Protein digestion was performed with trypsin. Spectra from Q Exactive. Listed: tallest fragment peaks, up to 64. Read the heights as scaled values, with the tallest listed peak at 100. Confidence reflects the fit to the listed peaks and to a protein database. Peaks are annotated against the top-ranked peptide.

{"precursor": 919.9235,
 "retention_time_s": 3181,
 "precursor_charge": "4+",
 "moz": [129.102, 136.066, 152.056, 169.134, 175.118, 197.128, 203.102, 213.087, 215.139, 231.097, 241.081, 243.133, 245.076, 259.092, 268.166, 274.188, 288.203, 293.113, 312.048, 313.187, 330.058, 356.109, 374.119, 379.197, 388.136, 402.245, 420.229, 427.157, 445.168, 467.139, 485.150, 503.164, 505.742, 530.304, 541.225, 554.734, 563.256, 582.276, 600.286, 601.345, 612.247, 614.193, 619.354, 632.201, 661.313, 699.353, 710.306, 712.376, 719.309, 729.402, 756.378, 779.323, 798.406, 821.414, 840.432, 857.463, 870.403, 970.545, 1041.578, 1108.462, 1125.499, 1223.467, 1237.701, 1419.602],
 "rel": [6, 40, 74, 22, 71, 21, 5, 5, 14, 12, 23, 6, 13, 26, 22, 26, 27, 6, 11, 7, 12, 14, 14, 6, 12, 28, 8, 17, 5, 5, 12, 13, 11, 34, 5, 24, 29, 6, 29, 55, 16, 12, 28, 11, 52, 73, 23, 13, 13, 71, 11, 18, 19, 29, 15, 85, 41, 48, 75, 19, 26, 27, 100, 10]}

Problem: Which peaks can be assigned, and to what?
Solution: 175.118 = y1 +R, 274.188 = y2 +V, 402.245 = y3 +Q, 530.304 = y4 +Q, 601.345 = y5 +A, 729.402 = y6 +Q, 857.463 = y7 +Q, 970.545 = y8 +L, 1041.578 = y9 +A, 1237.701 = y11 +PV, 619.354 = y11++, 600.286 = b6, 699.353 = b7 +V, 756.378 = b8 +G, 1108.462 = b11 +S[Phospho]NA, 554.734 = b11++, 1223.467 = b12 +D, 612.247 = b12++, 719.309 = b14++ +LT, 712.376 = y6-NH3, 840.432 = y7-NH3, 582.276 = b6-H2O, 505.742 = b11-H3PO4++, 1125.499 = b12-H3PO4, 563.256 = b12-H3PO4++, 1419.602 = b14-H2O, 710.306 = b14-H2O++, 169.134 = int(PV-CO), 197.128 = int(PV), 215.139 = int(LT), 231.097 = int(EE-CO), 241.081 = int(EE-H2O), 243.133 = int(IE), 245.076 = int(ED), 259.092 = int(EE), 268.166 = int(PVA), 313.187 = int(ALQ), 356.109 = int(EED-H2O), 374.119 = int(EED), 388.136 = int(EEE), 503.164 = int(EEDE)

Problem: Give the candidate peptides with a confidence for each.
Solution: RGNNSAVGS[Phospho]NADLTIEEDEEEEPVALQQAQQVR [confident]

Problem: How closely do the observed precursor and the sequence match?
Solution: The theoretical m/z is 919.9235, which gives an error of 0.0 ppm.

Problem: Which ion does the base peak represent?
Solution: Identity of m/z 1237.701: y11 - the last 11 residues (PVALQQAQQVR), charge 1+.

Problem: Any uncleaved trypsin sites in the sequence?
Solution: 1; cleavage was missed after R1.

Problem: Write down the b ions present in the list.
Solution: b6, b7, b8, b11, b12 and b14.